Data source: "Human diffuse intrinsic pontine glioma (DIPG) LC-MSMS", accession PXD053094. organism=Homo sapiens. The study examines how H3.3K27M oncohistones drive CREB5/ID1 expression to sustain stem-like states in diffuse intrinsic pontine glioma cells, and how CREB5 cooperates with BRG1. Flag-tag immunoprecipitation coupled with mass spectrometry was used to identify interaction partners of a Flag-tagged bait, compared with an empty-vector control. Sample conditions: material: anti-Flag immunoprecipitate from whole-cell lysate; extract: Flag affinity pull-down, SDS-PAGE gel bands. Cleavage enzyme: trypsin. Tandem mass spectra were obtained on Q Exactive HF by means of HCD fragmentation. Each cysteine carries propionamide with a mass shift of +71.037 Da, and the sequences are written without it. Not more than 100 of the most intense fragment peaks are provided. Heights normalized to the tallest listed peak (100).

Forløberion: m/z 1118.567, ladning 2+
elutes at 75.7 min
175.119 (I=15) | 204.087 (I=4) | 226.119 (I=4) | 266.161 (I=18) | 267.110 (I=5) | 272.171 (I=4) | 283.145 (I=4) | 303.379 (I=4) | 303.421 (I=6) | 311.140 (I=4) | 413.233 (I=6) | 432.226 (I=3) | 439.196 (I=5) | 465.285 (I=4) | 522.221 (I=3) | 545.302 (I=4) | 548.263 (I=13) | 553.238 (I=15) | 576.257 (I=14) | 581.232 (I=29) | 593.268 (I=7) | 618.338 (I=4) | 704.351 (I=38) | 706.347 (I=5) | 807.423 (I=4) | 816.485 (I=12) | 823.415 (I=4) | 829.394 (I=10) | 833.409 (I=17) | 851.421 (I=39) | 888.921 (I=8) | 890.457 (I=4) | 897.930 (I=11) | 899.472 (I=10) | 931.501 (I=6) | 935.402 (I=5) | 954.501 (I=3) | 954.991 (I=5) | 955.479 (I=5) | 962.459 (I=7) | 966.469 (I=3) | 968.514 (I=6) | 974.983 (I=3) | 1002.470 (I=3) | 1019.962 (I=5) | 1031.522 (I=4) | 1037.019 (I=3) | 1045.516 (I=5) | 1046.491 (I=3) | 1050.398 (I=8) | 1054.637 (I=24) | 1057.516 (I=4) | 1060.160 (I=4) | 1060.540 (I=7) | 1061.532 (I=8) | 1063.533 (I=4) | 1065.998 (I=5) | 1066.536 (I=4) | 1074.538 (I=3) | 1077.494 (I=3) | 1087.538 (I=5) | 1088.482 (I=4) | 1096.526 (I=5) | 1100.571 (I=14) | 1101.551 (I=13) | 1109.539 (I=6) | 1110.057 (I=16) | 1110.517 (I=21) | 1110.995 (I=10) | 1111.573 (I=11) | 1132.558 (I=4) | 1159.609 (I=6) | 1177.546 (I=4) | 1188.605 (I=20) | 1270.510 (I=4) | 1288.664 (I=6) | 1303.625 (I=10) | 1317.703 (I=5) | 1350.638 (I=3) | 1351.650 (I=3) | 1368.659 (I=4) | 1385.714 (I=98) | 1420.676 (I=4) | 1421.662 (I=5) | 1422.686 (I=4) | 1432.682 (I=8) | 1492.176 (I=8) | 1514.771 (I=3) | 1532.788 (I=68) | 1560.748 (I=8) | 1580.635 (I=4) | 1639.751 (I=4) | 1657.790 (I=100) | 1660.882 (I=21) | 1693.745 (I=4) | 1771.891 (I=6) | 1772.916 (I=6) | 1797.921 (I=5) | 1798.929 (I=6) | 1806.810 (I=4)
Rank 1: FYQHKFPEVEDVVMVNVR
Assignment confidence: confident, 99%
Modified residues: none
Molecular formula: C103H154N26O28S
Share of listed intensity explained: 46%
Backbone bonds with an ion: 12 of 17
From protein: Eukaryotic translation initiation factor 2 subunit 1 (EIF2S1, P05198)
Protein's organism: Homo sapiens
Measured neutral mass: 2235.119 Da
Peak assignments: y1 (175.119), int HK (266.161), a2 (283.145), b2 (311.140), int HKF (413.233), b3 (439.196), a4 (548.263), b4 (576.257), y5 (618.338), b5 (704.351), y7 (816.485), b6-H2O (833.409), b6 (851.421), y15-H2O++ (890.457), y15++ (899.472), y8 (931.501), y16-H2O++ (954.501), y16-NH3++ (954.991), b17++ (1031.522), y9 (1060.540), p-H2O++ (1109.539), p-NH3++ (1110.057), y10 (1159.609), y11 (1288.664), y12-NH3 (1368.659), y12 (1385.714), b11 (1420.676), y13-H2O (1514.771), y13 (1532.788), y14 (1660.882), y15 (1797.921), y15 M+1 (1798.929)